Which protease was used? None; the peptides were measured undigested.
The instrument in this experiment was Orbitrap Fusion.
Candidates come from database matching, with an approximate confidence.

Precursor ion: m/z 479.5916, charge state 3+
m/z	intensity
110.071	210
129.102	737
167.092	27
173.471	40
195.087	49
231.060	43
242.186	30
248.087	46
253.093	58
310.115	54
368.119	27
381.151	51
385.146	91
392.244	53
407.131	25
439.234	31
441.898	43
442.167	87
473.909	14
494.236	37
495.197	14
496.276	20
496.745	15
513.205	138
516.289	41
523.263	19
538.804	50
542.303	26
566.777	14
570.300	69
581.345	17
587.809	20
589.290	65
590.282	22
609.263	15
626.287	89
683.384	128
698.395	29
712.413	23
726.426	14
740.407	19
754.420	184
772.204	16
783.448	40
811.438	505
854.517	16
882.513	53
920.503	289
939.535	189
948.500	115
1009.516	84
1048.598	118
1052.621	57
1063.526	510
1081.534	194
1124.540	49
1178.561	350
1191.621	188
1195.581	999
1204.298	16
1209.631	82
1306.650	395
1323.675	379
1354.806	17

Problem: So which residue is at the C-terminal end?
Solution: It is asparagine (N).

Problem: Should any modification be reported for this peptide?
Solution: No, nothing to report.

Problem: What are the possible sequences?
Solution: LKADRAGVLAGHDN [0.99]

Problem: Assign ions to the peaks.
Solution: 248.087 -> y2 +DN, 385.146 -> y3 +H, 442.167 -> y4 +G, 513.205 -> y5 +A, 626.287 -> y6 +L, 1009.516 -> y10, 1124.540 -> y11 +D, 1195.581 -> y12 +A, 1323.675 -> y13 +K, 441.898 -> y13+++, 242.186 -> b2 +LK, 712.413 -> b7, 1052.621 -> b11, 231.060 -> y2-NH3, 368.119 -> y3-NH3, 495.197 -> y5-H2O, 609.263 -> y6-NH3, 496.745 -> y10-NH3++, 1178.561 -> y12-NH3, 589.290 -> y12-H2O++, 1306.650 -> y13-NH3, 167.092 -> GH-CO internal, 195.087 -> GH internal, 253.093 -> HD internal, 310.115 -> GHD internal, 381.151 -> AGHD internal, 110.071 -> immonium H